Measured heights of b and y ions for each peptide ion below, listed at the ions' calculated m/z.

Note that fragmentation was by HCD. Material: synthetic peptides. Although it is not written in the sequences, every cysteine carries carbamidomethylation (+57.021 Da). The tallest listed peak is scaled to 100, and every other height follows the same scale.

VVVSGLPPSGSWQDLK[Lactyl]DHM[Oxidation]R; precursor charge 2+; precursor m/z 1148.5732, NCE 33
175.119 : 6 = y1 / 199.144 : 18 = b2 / 298.213 : 7 = b3 / 442.266 : 7 = b5
459.213 : 16 = y3 / 555.350 : 4 = b6 / 574.240 : 3 = y4 / 730.833 : 3 = y11^2
774.349 : 5 = y12^2 / 774.356 : 5 = y5 / 822.875 : 13 = y13^2 / 871.402 : 100 = y14^2
887.440 : 7 = y6 / 927.944 : 3 = y15^2 / 1002.467 : 2 = y7 / 1130.526 : 3 = y8
1644.744 : 9 = y13 / 1741.796 : 26 = y14

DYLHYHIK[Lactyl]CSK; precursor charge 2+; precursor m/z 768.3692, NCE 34
147.113 : 45 = y1 / 234.145 : 32 = y2 / 279.098 : 100 = b2 / 529.241 : 82 = b4
571.785 : 22 = b8^2 / 692.304 : 49 = b5 / 710.856 : 9 = y10^2 / 829.363 : 56 = b6
942.447 : 37 = b7 / 1142.563 : 27 = b8

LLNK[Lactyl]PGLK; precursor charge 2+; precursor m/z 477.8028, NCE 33
147.113 : 8 = y1 / 227.175 : 10 = b2 / 260.197 : 4 = y2 / 317.218 : 8 = y3
341.218 : 2 = b3 / 414.271 : 100 = y4 / 421.261 : 2 = y7^2 / 541.334 : 2 = b4
614.387 : 14 = y5 / 695.409 : 2 = b6 / 728.430 : 54 = y6 / 841.514 : 35 = y7

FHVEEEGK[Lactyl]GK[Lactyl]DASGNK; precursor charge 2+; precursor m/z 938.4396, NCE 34
147.113 : 5 = y1 / 261.156 : 5 = y2 / 285.135 : 100 = b2 / 318.177 : 8 = y3
384.203 : 34 = b3 / 405.209 : 12 = y4 / 476.246 : 15 = y5 / 513.246 : 8 = b4
591.273 : 12 = y6 / 642.288 : 6 = b5 / 771.331 : 5 = b6 / 791.389 : 4 = y7
828.352 : 3 = b7 / 848.411 : 16 = y8 / 864.905 : 5 = y15^2 / 1028.468 : 6 = b8
1048.527 : 4 = y9 / 1085.490 : 3 = b9 / 1105.548 : 14 = y10 / 1234.591 : 7 = y11
1285.606 : 3 = b10 / 1363.634 : 6 = y12 / 1400.633 : 3 = b11 / 1471.670 : 1 = b12
1492.676 : 14 = y13 / 1558.702 : 1 = b13 / 1591.745 : 14 = y14 / 1615.724 : 1 = b14